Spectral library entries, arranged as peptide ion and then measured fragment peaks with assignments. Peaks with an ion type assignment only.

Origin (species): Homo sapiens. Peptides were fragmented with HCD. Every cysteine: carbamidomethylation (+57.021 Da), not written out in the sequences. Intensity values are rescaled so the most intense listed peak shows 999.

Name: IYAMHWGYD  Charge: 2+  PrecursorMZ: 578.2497
134.045;94 [y1] 136.076;404 [imm(Y)]
249.160;874 [a2] 277.154;289 [b2]
297.107;37 [y2] 340.143;118 [int AMH]
348.193;59 [b3] 526.222;88 [int AMHW]
540.205;103 [y4] 616.291;35 [b5]
677.266;115 [y5] 808.308;146 [y6]
859.392;120 [b7] 879.344;999 [y7]
1022.463;55 [b8] 1042.406;458 [y8]
P(correct): 99%

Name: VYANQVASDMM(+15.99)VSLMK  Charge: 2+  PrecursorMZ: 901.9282
101.071;276 [imm(Q)] 129.102;593 [y1-H2O]
136.075;845 [imm(Y)] 147.112;209 [y1]
186.088;122 [int AN] 201.123;141 [int SL]
235.108;116 [int YA] 235.143;740 [a2]
243.109;357 [int NQ] 263.138;674 [b2]
278.152;193 [y2] 314.145;304 [int ANQ]
334.175;235 [b3] 342.174;141 [int NQV]
413.214;158 [int ANQV] 448.218;173 [b4]
477.210;148 [y8-NH3^2] 478.270;319 [y4]
559.250;240 [b5-NH3] 576.277;253 [b5]
658.321;108 [b6-NH3] 724.377;107 [y6]
855.410;156 [y7] 970.435;106 [y8]
993.478;241 [y9-CH4SO] 1057.468;418 [y9]
1064.509;662 [y10-CH4SO] 1128.507;999 [y10]
1163.582;272 [y11-CH4SO] 1227.572;399 [y11]
P(correct): 90%
Other contenders: VYANQVASDM(+15.99)MVSLMK - 10%

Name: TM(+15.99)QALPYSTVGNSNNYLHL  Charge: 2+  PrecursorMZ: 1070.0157
101.071;89 [imm(Q)] 110.071;89 [imm(H)]
200.102;103 [int QA] 249.089;330 [b2]
269.159;173 [y2] 276.100;149 [int M(+15.99)Q]
313.148;76 [b3-CH4SO] 313.184;136 [int QAL]
347.136;109 [int M(+15.99)QA] 377.146;450 [b3]
384.185;70 [b4-CH4SO] 420.189;94 [a4]
430.172;161 [b4-H2O] 448.183;999 [b4]
497.271;84 [b5-CH4SO] 516.245;63 [y9^2]
533.272;164 [a5] 543.256;189 [b5-H2O]
561.267;221 [b5] 860.421;82 [y7]
1031.483;223 [y9] 1130.556;72 [y10]
1318.628;117 [y12] 1560.729;81 [y14-H2O]
1561.726;144 [y14-NH3] 1578.746;838 [y14]
1691.832;76 [y15]
P(correct): 99%